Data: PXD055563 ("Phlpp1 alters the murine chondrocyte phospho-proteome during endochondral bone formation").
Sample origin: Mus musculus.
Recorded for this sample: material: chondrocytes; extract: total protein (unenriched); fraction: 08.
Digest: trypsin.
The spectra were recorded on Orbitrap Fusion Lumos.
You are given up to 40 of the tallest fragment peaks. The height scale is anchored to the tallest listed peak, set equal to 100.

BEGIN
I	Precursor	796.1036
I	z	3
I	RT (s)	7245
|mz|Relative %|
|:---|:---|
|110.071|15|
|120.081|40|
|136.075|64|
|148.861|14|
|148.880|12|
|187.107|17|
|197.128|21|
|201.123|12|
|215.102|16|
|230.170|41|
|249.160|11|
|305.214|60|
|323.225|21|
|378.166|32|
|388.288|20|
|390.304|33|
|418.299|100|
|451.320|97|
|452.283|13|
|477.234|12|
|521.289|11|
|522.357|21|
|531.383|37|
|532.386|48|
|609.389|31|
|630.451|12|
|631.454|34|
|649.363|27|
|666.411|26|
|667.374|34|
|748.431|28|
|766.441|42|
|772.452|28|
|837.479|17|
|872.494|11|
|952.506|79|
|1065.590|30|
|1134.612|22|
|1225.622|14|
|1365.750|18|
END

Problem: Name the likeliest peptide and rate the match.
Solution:
1. [TMTpro]-FQSVADLC[Carbamidomethyl]LYLYSAK[TMTpro] (confidence 99%)

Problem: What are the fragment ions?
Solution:
120.081 → immonium F
136.075 → immonium Y
187.107 → int. SV
305.214 → cleaved tag
451.320 → y1+
452.283 → b1+
522.357 → y2+
609.389 → y3+
649.363 → b3-H2O+
667.374 → b3+
748.431 → b4-H2O+
766.441 → b4+
772.452 → y4+
837.479 → b5+
952.506 → b6+
1065.590 → b7+
1225.622 → b8+

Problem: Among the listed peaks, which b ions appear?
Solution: b1, b3, b4, b5, b6, b7 and b8.

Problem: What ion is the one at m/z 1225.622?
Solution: m/z 1225.622 is labelled b8+, which refers to the first 8 residues (FQSVADLC), charge 1+.